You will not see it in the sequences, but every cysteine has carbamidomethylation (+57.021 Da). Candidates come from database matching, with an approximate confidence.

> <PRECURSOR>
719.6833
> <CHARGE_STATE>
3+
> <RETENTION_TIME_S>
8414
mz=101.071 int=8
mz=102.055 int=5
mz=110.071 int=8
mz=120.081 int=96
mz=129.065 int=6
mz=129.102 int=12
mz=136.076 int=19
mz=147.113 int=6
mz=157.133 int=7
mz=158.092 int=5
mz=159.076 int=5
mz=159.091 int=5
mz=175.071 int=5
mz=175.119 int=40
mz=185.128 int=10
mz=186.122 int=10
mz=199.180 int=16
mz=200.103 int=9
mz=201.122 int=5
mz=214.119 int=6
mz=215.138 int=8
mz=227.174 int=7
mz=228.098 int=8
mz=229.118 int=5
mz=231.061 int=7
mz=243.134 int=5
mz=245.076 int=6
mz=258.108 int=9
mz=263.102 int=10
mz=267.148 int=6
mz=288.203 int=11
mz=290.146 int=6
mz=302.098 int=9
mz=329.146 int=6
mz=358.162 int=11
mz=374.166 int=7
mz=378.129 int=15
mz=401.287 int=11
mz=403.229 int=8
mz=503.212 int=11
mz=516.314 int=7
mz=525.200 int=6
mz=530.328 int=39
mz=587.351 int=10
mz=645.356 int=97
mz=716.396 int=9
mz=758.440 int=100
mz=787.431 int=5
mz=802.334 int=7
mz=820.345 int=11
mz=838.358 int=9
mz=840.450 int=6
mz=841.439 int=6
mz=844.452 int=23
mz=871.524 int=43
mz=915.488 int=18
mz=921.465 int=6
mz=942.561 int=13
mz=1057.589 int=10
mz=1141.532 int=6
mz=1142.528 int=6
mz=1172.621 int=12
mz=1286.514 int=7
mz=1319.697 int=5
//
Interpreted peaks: 175.119 (y1 +R); 288.203 (y2 +L); 401.287 (y3 +L); 530.328 (y4 +E); 645.356 (y5 +D); 758.440 (y6 +I); 871.524 (y7 +L); 942.561 (y8 +A); 1057.589 (y9 +D); 1172.621 (y10 +D); 175.071 (b2 +SS); 374.166 (b4 +AQ); 503.212 (b5 +E); 838.358 (b8 +STF); 1286.514 (b12); 158.092 (y1-NH3); 228.098 (b3-H2O); 820.345 (b8-H2O); 157.133 (internal-AL-CO); 159.076 (internal-SA); 185.128 (internal-AL); 199.180 (internal-LI-CO); 200.103 (internal-AQ); 201.122 (internal-ID-CO); 215.138 (internal-EL-CO); 227.174 (internal-LI); 229.118 (internal-ID); 231.061 (internal-DD); 243.134 (internal-EL); 245.076 (internal-DE); 258.108 (internal-QE); 263.102 (internal-FD); 302.098 (internal-DDA); 329.146 (internal-AQE); 358.162 (internal-IDE); 378.129 (internal-FDD); 525.200 (internal-FFDD); 101.071 (immonium Q); 102.055 (immonium E); 120.081 (immonium F)
Likeliest peptide: SSAQESTFFDDALIDELLR
How sure: 99%
Alternatives: none
Explained intensity: 77%
Bond coverage: 14 of 18
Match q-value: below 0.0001
Source protein: Synaptojanin-1 (Synj1, Q8CHC4)
Position in protein: 902-920
Precursor neutral mass: 2156.028 Da
Order not shown by the fragments: A3-Q4, S6-F8

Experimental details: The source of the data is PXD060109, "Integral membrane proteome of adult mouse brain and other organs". The biological source of the sample is Mus musculus. Sample details: genotype: wild type; material: forebrain; extract: integral membrane fraction (carbonate-extracted); time: adult. Digest: trypsin.